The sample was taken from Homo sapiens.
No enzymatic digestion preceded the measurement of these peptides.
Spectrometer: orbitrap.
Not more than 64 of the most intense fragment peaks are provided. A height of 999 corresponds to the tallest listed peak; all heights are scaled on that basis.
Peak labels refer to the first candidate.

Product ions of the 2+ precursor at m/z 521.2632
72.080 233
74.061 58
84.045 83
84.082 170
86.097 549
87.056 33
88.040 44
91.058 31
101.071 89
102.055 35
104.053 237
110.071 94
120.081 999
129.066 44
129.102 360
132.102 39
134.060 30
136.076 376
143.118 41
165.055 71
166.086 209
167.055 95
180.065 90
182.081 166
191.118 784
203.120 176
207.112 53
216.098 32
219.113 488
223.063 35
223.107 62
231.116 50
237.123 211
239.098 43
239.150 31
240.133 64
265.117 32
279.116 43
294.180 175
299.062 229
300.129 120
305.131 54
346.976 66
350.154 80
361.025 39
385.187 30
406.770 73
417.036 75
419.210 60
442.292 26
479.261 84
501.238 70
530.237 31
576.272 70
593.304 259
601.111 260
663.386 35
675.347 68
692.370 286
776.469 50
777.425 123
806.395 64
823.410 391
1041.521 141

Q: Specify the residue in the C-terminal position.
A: It is phenylalanine (F).

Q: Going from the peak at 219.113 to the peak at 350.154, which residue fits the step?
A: Here the gap is 131.041, a match for methionine (M) with its residue mass of 131.040.

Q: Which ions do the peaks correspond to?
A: 166.09: y1, 294.18: y2, 479.26: y4, 240.13: y4^2, 593.30: y5, 692.37: y6, 823.41: y7, 219.11: b2, 350.15: b3, 576.27: y5-17, 675.35: y6-17, 191.12: a2, 1041.52: p, 203.12: internal-MV-28, 231.12: internal-MV, 279.12: internal-FM, 300.13: internal-NGQ, 72.08: imm V, 84.05: imm Q-17, 84.08: imm K-17, 87.06: imm N, 101.07: imm Q, 104.05: imm M, 120.08: imm F

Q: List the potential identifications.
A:
1) AFMVNGQKF, 99%

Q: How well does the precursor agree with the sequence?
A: The expected m/z is 521.2629, making the error +0.5 ppm.

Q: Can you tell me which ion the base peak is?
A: The ion at m/z 120.081 is imm F, corresponding to the immonium ion of phenylalanine.

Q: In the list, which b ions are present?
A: b2 and b3.

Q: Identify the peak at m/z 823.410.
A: The annotation at m/z 823.410 is y7, which stands for the last 7 residues (MVNGQKF), charge 1+.